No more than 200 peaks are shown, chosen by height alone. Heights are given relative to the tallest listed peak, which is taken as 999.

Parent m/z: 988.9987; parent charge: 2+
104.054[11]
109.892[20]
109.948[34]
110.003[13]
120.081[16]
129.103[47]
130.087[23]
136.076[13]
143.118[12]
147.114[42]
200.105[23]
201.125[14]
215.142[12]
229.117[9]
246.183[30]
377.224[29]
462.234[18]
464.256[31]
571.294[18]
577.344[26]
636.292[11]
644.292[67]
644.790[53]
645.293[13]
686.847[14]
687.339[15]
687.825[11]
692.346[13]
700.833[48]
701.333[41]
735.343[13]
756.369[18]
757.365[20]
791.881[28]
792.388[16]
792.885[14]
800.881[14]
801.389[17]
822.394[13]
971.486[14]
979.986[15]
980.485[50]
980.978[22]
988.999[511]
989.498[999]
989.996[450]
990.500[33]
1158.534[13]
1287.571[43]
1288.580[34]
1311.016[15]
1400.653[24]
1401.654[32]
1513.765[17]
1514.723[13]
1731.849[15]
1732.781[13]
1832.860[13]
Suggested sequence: AQAGSRPMTEEEILSMVK
Probability correct: 99%
Mods: none; Elemental formula: C82H141N23O29S2; Theoretical neutral mass: 1975.9707 Da; Intensity explained: 89%; Bonds covered: 9 of 17; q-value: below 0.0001; Source protein: Transcriptional regulator (C3Y92_04725, A0A4P6HHI4); Location: 14-31; Order taken from the database: A1-Q2, A3-R6, P7-E11
Identified fragments: 104.054 M immonium | 129.103 y1-H2O | 130.087 y1-NH3 | 147.114 y1 | 200.105 b2 | 201.125 int(LS) | 246.183 y2 | 377.224 y3 | 464.256 y4 | 571.294 b6 | 577.344 y5 | 644.292 b12++ | 644.790 b12++ isotope | 645.293 b12++ 2nd isotope | 700.833 b13++ | 701.333 b13++ isotope | 757.365 b14++ | 791.881 b15-H2O++ | 792.388 b15-H2O++ isotope | 792.885 b15-H2O++ 2nd isotope | 800.881 b15++ | 801.389 b15++ isotope | 979.986 p-H2O++ | 980.485 p-NH3++ | 988.999 p++ | 989.498 p++ isotope | 989.996 p++ 2nd isotope | 990.500 p++ 3rd isotope | 1158.534 b11 | 1287.571 b12 | 1288.580 b12 isotope | 1400.653 b13 | 1401.654 b13 isotope | 1513.765 b14 | 1731.849 b16

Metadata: Conditions of this sample: material: cells; genotype: wild type; treatment: electron donor: methanol; dose: 20 mM; medium: sulfate basal medium with cobalt and vitamin B12; time: mid-exponential phase. Cleavage enzyme: trypsin. These are HCD spectra acquired on Orbitrap Exploris 480.